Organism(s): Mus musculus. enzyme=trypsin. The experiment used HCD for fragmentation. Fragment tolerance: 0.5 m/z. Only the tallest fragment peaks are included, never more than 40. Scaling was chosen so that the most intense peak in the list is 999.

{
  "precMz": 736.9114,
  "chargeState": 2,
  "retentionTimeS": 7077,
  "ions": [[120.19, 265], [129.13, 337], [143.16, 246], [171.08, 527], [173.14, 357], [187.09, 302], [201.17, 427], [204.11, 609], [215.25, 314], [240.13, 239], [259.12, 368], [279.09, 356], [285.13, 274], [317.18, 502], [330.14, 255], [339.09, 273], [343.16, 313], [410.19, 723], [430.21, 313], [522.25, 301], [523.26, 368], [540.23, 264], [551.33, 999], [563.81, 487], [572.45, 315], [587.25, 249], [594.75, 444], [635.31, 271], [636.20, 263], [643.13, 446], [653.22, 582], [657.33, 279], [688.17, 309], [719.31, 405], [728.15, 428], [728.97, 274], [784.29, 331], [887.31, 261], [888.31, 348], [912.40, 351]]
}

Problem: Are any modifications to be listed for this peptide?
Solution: Yes. Present: oxidation on M7.

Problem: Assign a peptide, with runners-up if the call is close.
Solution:
- VANSPTM(ox)VNLLLGK	99%

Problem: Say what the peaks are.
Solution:
y2	204.11
y3	317.18
y4	430.21
y6	657.33
y10^2+	551.33
y11^2+	594.75
b2	171.08
b3	285.13
y1-H2O	129.13
b9-H2O	912.40
a2	143.16
precursor-H2O^2+	728.15

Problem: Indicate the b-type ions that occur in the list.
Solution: b2 and b3.

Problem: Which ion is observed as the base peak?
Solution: The peak at m/z 551.33 belongs to y10^2+, i.e. the last 10 residues (PTMVNLLLGK), charge 2+.

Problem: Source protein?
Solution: Ankyrin repeat domain-containing protein 11 (Ankrd11, E9Q4F7), residues 273 to 286.

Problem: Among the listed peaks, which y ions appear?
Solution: y2, y3, y4, y6, y10 and y11.